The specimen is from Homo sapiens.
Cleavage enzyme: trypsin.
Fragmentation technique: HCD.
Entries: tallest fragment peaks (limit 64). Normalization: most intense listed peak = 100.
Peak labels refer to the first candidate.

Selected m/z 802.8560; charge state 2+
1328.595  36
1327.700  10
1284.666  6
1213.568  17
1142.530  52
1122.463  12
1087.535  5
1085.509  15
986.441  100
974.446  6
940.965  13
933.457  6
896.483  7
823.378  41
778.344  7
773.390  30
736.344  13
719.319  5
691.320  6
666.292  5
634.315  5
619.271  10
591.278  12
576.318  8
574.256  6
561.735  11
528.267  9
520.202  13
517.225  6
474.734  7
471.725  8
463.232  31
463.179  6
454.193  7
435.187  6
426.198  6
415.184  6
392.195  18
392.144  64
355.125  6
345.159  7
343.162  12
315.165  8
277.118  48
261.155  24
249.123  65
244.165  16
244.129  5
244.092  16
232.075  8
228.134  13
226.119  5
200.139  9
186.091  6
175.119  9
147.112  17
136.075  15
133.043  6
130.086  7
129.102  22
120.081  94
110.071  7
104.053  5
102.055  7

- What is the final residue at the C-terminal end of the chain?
  Lysine [K].

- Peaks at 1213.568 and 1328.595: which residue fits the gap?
  The spacing comes out at 115.027. That corresponds to aspartate (D), residue mass 115.027.

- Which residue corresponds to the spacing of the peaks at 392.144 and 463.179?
  gap=71.035; residue=alanine (A); residue mass=71.037

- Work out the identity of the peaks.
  {"y_1": 147.112, "y_2": 261.155, "y_3": 392.195, "y_4": 463.232, "y_5": 576.318, "y_6": 736.344, "y_7": 823.378, "y_8": 986.441, "y_9": 1085.509, "y_10": 1142.530, "y_11": 1213.568, "y_12": 1328.595, "b_2": 277.118, "b_3": 392.144, "b_4": 463.179, "b_5": 520.202, "b_6": 619.271, "y_1-H2O": 129.102, "y_1-NH3": 130.086, "y_2-NH3": 244.129, "y_6-NH3": 719.319, "a_2": 249.123, "a_4": 435.187, "a_6": 591.278, "AGV internal": 228.134, "DAG internal": 244.092, "DAGV internal": 343.162, "C[Carbamidomethyl]IA internal": 345.159, "imm. E": 102.055, "imm. M": 104.053, "imm. F": 120.081, "imm. C(cam)": 133.043, "imm. Y": 136.075}

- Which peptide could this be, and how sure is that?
  * FEDAGVYSC[Carbamidomethyl]IAMNK (almost certain)

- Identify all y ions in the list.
  y1, y2, y3, y4, y5, y6, y7, y8, y9, y10, y11 and y12.

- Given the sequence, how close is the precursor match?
  The error is -2.3 ppm, given a calculated m/z of 802.8578.

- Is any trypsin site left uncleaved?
  None were missed.